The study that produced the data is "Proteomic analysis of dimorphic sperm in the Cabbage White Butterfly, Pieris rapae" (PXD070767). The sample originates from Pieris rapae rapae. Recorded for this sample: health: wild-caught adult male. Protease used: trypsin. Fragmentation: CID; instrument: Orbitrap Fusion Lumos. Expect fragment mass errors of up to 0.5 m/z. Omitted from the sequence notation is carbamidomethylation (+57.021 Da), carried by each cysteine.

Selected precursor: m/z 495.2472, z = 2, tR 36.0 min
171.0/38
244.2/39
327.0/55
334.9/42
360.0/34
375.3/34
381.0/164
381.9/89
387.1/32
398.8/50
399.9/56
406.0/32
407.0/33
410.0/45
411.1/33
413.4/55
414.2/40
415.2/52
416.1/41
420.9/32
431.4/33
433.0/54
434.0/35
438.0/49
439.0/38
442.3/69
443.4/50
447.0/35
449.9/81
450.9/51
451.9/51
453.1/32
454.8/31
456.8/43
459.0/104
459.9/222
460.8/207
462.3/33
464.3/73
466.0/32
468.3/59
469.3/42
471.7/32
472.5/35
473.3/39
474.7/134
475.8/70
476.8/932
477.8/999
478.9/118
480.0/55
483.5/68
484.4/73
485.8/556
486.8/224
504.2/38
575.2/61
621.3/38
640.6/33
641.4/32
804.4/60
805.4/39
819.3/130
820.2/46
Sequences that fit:
#1 VADEAELSR, probability 0.90
Elemental formula: C40H68N12O17
Bond coverage: 4 of 8
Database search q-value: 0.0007
Peak labels:
171.0/38 b2
244.2/39 ?
327.0/55 ?
334.9/42 ?
360.0/34 ?
375.3/34 y3
381.0/164 ?
381.9/89 ?
387.1/32 ?
398.8/50 ?
399.9/56 ?
406.0/32 ?
407.0/33 ?
410.0/45 ?
411.1/33 ?
413.4/55 ?
414.2/40 ?
415.2/52 b4
416.1/41 ?
420.9/32 ?
431.4/33 ?
433.0/54 ?
434.0/35 ?
438.0/49 ?
439.0/38 ?
442.3/69 ?
443.4/50 ?
447.0/35 ?
449.9/81 ?
450.9/51 ?
451.9/51 ?
453.1/32 ?
454.8/31 ?
456.8/43 ?
459.0/104 ?
459.9/222 ?
460.8/207 ?
462.3/33 ?
464.3/73 ?
466.0/32 ?
468.3/59 ?
469.3/42 ?
471.7/32 ?
472.5/35 ?
473.3/39 ?
474.7/134 ?
475.8/70 ?
476.8/932 ?
477.8/999 ?
478.9/118 ?
480.0/55 ?
483.5/68 ?
484.4/73 ?
485.8/556 ?
486.8/224 ?
504.2/38 y4
575.2/61 y5
621.3/38 ?
640.6/33 ?
641.4/32 ?
804.4/60 ?
805.4/39 ?
819.3/130 y7
820.2/46 y7 isotope